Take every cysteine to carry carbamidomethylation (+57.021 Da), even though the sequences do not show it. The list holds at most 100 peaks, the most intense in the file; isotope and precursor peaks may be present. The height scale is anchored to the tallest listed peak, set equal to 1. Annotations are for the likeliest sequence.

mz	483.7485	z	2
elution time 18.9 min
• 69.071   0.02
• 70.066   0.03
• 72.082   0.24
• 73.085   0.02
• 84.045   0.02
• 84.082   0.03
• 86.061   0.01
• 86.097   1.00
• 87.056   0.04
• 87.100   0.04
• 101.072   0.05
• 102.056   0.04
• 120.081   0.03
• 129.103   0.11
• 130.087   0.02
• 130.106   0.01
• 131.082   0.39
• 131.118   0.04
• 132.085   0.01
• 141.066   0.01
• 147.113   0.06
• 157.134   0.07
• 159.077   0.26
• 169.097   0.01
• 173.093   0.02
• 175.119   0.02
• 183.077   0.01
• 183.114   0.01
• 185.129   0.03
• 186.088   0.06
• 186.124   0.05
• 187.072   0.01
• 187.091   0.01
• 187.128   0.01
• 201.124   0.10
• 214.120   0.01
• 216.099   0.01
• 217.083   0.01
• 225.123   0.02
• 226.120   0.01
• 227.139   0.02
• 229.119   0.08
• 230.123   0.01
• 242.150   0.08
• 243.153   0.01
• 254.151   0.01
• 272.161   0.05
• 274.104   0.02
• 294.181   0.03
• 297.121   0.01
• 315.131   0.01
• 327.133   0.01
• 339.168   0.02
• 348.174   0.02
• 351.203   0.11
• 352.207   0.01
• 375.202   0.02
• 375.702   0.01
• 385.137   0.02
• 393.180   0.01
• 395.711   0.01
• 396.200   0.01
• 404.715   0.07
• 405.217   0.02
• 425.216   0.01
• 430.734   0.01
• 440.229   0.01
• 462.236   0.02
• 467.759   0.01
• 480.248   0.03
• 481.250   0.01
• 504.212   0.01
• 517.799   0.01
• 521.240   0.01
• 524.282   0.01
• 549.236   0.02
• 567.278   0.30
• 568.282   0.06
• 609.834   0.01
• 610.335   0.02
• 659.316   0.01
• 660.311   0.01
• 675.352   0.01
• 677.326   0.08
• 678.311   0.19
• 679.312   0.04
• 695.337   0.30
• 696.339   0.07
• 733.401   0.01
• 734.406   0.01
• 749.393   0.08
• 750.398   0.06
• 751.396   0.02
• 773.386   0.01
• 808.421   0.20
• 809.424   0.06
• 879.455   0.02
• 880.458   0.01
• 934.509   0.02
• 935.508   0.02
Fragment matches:
| m/z | ion |
|---|---|
| 147.113 | y1 +K |
| 294.181 | y2 +F |
| 351.203 | y3 +G |
| 480.248 | y4 +E |
| 567.278 | y5 +S |
| 695.337 | y6 +Q |
| 348.174 | y6²⁺ |
| 808.421 | y7 +I |
| 404.715 | y7²⁺ |
| 879.455 | y8 +A |
| 440.229 | y8²⁺ |
| 159.077 | b2 +SA |
| 272.161 | b3 +I |
| 129.103 | y1-H2O |
| 130.087 | y1-NH3 |
| 462.236 | y4-H2O |
| 677.326 | y6-H2O |
| 678.311 | y6-NH3 |
| 339.168 | y6-H2O²⁺ |
| 395.711 | y7-H2O²⁺ |
| 396.200 | y7-NH3²⁺ |
| 141.066 | b2-H2O |
| 254.151 | b3-H2O |
| 131.082 | a2 |
| 157.134 | AI-CO internal |
| 185.129 | AI internal |
| 187.072 | EG internal |
| 216.099 | QS internal |
| 217.083 | SE internal |
| 242.150 | IQ internal |
| 274.104 | SEG internal |
| 84.045 | immonium E-H2O |
| 84.082 | immonium K-NH3 |
| 86.097 | immonium L/I |
| 101.072 | immonium Q |
| 102.056 | immonium E |
| 120.081 | immonium F |
| 87.100 | immonium L/I M+1 |
| 130.106 | y1-H2O M+1 |
| 132.085 | a2 M+1 |
| 243.153 | IQ internal M+1 |
| 352.207 | y3 M+1 |
| 405.217 | y7²⁺ M+1 |
| 481.250 | y4 M+1 |
| 568.282 | y5 M+1 |
| 679.312 | y6-NH3 M+1 |
| 696.339 | y6 M+1 |
| 809.424 | y7 M+1 |
| 880.458 | y8 M+1 |
Ranking:
1. SAIQSEGFK 0.99
Molecular formula: C42H67N11O15 | Monoisotopic mass: 965.4818 Da | Error: +0.7 ppm | Share of listed intensity explained: 77% | Bonds covered: 8 of 8 | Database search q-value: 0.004 | Taxon: Photorhabdus laumondii | Observed mass: 965.482 Da | Cleavage: one end was not made by the enzyme | Order not shown by the fragments: none

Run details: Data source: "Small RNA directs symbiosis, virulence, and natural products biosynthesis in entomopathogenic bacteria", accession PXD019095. The sample was obtained from Photorhabdus laumondii. Proteins were subjected to digestion with trypsin. Recorded on Q Exactive.